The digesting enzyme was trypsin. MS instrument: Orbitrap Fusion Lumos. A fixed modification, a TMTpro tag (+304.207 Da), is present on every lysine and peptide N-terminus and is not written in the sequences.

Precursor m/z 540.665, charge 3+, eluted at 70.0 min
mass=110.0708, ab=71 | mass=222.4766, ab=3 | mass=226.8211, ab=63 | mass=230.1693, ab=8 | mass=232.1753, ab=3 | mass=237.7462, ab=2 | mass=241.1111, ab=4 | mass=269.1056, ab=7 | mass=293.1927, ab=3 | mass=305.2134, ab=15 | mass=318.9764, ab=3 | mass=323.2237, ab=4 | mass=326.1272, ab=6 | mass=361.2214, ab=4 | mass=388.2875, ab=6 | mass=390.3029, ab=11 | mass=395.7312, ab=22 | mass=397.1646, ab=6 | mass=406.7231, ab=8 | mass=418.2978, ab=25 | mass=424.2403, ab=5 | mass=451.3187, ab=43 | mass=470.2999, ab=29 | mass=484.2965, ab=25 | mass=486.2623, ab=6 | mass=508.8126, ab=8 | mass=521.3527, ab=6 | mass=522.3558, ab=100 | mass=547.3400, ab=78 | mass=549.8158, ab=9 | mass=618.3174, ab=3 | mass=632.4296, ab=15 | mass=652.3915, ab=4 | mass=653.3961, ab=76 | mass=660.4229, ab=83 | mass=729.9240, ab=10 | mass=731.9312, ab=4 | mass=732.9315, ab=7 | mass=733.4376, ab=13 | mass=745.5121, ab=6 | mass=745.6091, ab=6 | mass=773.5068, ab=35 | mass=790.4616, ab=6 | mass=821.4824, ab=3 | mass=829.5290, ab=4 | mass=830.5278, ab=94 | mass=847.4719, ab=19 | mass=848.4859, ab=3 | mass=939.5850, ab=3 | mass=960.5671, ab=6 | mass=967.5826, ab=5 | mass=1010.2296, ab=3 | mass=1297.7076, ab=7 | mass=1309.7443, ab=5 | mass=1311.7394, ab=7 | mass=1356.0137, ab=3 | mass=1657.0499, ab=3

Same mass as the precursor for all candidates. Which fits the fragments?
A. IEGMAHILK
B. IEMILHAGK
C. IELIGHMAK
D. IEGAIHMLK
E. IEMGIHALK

The peptide is IELIGHMAK (C).

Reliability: almost certain
Fragment assignments: 451.3187: y1 +K; 522.3558: y2 +A; 653.3961: y3 +M; 790.4616: y4 +H; 395.7312: y4++; 847.4719: y5 +G; 424.2403: y5++; 960.5671: y6 +I; 418.2978: b1 +I; 547.3400: b2 +E; 660.4229: b3 +L; 773.5068: b4 +I; 830.5278: b5 +G; 967.5826: b6 +H; 484.2965: b6++; 549.8158: b7++ +M; 390.3029: a1; 632.4296: a3; 745.5121: a4; 241.1111: int. HM-CO; 269.1056: int. HM; 326.1272: int. GHM; 397.1646: int. GHMA; 110.0708: imm H; 305.2134: whole tag